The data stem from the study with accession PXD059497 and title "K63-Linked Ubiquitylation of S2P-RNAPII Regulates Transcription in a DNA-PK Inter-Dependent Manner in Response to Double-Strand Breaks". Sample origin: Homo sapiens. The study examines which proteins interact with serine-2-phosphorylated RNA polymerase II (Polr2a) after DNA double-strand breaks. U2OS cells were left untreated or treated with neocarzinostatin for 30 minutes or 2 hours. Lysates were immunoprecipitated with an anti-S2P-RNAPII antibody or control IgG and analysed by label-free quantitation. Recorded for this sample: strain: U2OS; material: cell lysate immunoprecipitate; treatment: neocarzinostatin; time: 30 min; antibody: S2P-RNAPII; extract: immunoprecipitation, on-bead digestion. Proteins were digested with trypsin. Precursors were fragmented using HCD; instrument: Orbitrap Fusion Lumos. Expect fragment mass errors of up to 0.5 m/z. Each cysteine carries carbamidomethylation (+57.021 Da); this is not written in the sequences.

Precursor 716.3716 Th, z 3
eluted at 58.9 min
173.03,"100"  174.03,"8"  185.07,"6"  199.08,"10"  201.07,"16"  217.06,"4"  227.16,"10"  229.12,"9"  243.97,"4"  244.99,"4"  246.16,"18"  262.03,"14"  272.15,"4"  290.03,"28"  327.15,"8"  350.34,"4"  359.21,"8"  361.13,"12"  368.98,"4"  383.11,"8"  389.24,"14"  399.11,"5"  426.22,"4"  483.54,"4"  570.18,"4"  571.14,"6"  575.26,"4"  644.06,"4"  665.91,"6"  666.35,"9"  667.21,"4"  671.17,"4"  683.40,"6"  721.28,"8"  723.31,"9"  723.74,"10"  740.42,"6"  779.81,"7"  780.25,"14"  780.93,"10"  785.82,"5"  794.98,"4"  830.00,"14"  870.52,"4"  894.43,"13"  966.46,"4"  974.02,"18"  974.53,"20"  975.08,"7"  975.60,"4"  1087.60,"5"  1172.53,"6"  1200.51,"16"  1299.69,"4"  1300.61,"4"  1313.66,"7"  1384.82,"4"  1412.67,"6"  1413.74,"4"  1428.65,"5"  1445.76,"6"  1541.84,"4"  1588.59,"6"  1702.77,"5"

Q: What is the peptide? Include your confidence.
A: {"SICEVLDLERSGVNSELVK": "99%"}

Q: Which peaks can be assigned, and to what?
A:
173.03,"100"[a2]  174.03,"8"[?]  185.07,"6"[?]  199.08,"10"[?]  201.07,"16"[b2]  217.06,"4"[?]  227.16,"10"[?]  229.12,"9"[y2-17]  243.97,"4"[?]  244.99,"4"[?]  246.16,"18"[y2]  262.03,"14"[?]  272.15,"4"[?]  290.03,"28"[?]  327.15,"8"[?]  350.34,"4"[?]  359.21,"8"[y3]  361.13,"12"[b3]  368.98,"4"[?]  383.11,"8"[?]  389.24,"14"[?]  399.11,"5"[?]  426.22,"4"[?]  483.54,"4"[?]  570.18,"4"[?]  571.14,"6"[b5-18]  575.26,"4"[y5]  644.06,"4"[?]  665.91,"6"[?]  666.35,"9"[y12^2+]  667.21,"4"[?]  671.17,"4"[?]  683.40,"6"[?]  721.28,"8"[?]  723.31,"9"[?]  723.74,"10"[y13^2+]  740.42,"6"[?]  779.81,"7"[?]  780.25,"14"[y14^2+]  780.93,"10"[?]  785.82,"5"[?]  794.98,"4"[?]  830.00,"14"[?]  870.52,"4"[?]  894.43,"13"[y16^2+]  966.46,"4"[?]  974.02,"18"[y17^2+]  974.53,"20"[?]  975.08,"7"[?]  975.60,"4"[?]  1087.60,"5"[?]  1172.53,"6"[?]  1200.51,"16"[y11-17]  1299.69,"4"[?]  1300.61,"4"[?]  1313.66,"7"[y12-17]  1384.82,"4"[?]  1412.67,"6"[?]  1413.74,"4"[?]  1428.65,"5"[?]  1445.76,"6"[y13]  1541.84,"4"[y14-17]  1588.59,"6"[?]  1702.77,"5"[?]